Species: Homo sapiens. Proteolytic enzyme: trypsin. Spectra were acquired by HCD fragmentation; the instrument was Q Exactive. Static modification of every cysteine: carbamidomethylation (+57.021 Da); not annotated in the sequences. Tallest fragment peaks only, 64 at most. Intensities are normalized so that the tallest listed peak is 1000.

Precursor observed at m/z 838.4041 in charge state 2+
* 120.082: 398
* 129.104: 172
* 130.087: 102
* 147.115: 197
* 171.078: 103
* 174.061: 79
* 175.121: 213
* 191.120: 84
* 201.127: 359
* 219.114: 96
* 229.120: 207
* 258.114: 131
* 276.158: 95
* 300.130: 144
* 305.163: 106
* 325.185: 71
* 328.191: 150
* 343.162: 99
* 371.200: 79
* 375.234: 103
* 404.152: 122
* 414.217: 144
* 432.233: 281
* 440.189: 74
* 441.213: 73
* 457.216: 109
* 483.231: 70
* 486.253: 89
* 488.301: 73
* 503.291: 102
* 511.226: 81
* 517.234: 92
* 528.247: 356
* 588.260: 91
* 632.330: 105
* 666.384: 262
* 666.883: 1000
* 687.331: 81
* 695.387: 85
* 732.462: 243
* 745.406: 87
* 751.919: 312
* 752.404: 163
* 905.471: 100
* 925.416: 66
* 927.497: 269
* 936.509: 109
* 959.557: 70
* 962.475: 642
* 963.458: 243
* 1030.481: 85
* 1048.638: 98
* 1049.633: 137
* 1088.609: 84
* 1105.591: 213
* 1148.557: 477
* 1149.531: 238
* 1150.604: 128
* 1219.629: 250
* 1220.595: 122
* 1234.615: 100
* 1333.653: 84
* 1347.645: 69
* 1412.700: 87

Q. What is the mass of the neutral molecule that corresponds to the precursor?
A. 1674.794 Da, from (m/z − 1.00728) × 2.

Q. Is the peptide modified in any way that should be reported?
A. Negative.

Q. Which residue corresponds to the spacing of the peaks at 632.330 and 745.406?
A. A difference of 113.076 is observed; it matches leucine or isoleucine (L/I), residue mass 113.084.

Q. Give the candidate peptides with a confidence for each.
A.
1. DINNAWGCLEQVEK - very strong

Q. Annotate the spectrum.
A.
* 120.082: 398 unassigned
* 129.104: 172 y1-H2O+
* 130.087: 102 y1-NH3+
* 147.115: 197 y1+
* 171.078: 103 unassigned
* 174.061: 79 unassigned
* 175.121: 213 unassigned
* 191.120: 84 unassigned
* 201.127: 359 a2+
* 219.114: 96 unassigned
* 229.120: 207 b2+
* 258.114: 131 unassigned
* 276.158: 95 y2+
* 300.130: 144 unassigned
* 305.163: 106 unassigned
* 325.185: 71 unassigned
* 328.191: 150 unassigned
* 343.162: 99 b3+
* 371.200: 79 unassigned
* 375.234: 103 y3+
* 404.152: 122 unassigned
* 414.217: 144 unassigned
* 432.233: 281 unassigned
* 440.189: 74 b4-NH3+
* 441.213: 73 unassigned
* 457.216: 109 b4+
* 483.231: 70 unassigned
* 486.253: 89 y4-NH3+
* 488.301: 73 unassigned
* 503.291: 102 y4+
* 511.226: 81 b5-NH3+
* 517.234: 92 unassigned
* 528.247: 356 b5+
* 588.260: 91 unassigned
* 632.330: 105 y5+
* 666.384: 262 unassigned
* 666.883: 1000 unassigned
* 687.331: 81 unassigned
* 695.387: 85 unassigned
* 732.462: 243 unassigned
* 745.406: 87 y6+
* 751.919: 312 unassigned
* 752.404: 163 unassigned
* 905.471: 100 unassigned
* 925.416: 66 unassigned
* 927.497: 269 unassigned
* 936.509: 109 unassigned
* 959.557: 70 unassigned
* 962.475: 642 y8+
* 963.458: 243 unassigned
* 1030.481: 85 unassigned
* 1048.638: 98 unassigned
* 1049.633: 137 unassigned
* 1088.609: 84 unassigned
* 1105.591: 213 unassigned
* 1148.557: 477 y9+
* 1149.531: 238 unassigned
* 1150.604: 128 unassigned
* 1219.629: 250 unassigned
* 1220.595: 122 unassigned
* 1234.615: 100 unassigned
* 1333.653: 84 y11+
* 1347.645: 69 unassigned
* 1412.700: 87 unassigned

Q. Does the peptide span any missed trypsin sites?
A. No site was missed.